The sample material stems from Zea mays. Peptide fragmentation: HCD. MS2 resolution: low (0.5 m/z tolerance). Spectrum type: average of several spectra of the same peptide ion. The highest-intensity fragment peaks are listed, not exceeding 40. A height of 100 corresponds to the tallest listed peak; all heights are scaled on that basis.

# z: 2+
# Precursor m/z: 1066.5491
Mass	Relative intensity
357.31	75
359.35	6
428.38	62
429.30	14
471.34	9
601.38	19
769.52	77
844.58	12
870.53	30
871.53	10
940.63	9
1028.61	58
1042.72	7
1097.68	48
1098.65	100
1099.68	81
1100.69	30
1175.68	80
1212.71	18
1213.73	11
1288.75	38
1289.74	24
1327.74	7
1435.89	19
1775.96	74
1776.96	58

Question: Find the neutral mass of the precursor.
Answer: Result 2131.084 Da; calc: (m/z − 1.00728) × 2.

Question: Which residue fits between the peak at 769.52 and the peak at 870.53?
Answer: The difference is 101.01, which corresponds to threonine (T), residue mass 101.05.

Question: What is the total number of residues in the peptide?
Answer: 19 amino acid residues.

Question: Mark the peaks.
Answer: 357.31 y3+ or b3+, 428.38 y4+, 429.30 y4+ 13C, 769.52 y7+, 844.58 b7+, 870.53 y8+, 871.53 y8+ 13C, 940.63 b8-NH3+ or y9-NH3+, 1028.61 y10+, 1175.68 y11+, 1288.75 y12+, 1289.74 y12+ 13C, 1435.89 y13+, 1775.96 y16+, 1776.96 y16+ 13C

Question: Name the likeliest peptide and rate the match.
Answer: DLKPENFLFASTPEDAPLK
ID confidence: 99%
Alternatives: nothing close

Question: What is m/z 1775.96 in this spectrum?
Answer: The m/z 1775.96 peak is y16+, meaning the last 16 residues (PENFLFASTPEDAPLK), charge 1+.

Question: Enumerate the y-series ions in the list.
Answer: y4, y7, y8, y10, y11, y12, y13 and y16.

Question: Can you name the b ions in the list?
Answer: b7.